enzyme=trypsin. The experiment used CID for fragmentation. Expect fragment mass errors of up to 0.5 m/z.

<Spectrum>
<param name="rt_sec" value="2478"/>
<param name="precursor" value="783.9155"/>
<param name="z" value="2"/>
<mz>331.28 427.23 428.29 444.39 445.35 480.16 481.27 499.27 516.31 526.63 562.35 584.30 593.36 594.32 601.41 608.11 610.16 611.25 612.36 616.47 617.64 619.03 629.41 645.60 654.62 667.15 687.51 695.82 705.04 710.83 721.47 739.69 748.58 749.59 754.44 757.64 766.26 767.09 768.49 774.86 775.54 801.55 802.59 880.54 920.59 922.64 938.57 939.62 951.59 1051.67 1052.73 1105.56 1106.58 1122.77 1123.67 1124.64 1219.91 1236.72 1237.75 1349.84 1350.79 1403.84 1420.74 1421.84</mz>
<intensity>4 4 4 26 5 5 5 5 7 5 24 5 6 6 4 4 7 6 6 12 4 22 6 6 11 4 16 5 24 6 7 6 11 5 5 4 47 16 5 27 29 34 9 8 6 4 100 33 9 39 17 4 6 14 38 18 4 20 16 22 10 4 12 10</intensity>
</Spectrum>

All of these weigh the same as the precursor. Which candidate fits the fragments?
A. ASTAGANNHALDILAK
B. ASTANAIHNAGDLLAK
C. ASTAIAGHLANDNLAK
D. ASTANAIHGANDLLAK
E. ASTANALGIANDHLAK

B, namely ASTANAIHNAGDLLAK. Matched b and y ion counts: 14 for A, 24 for B, 16 for C, 21 for D and 17 for E.

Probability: 0.99
Ions assigned:
ion	m/z
y9	938.57
y10	1051.67
b12	1123.67
y8	801.55
y9 13C	939.62
p-H2O++	774.86
y4	444.39
y14++	705.04
b14	1349.84
y12++ or b13++	619.03
y12 or b13	1236.72
b12 13C	1124.64
y10 13C	1052.73
y7	687.51
y11	1122.77
b15	1420.74
y6	616.47
y15++ or b8-H2O	748.58
y13++	654.62
b15 13C	1421.84
b14 13C	1350.79
y8 13C	802.59
b10	951.59
b9	880.54
b6	516.31
b7-NH3	612.36
b12-NH3	1106.58
y9-H2O	920.59
b7	629.41
b6-NH3	499.27
b5	445.35
y10++	526.63
b12-H2O	1105.56
b5-NH3	428.29
b5-H2O	427.23
b15-NH3	1403.84
a7	601.41
y6 13C	617.64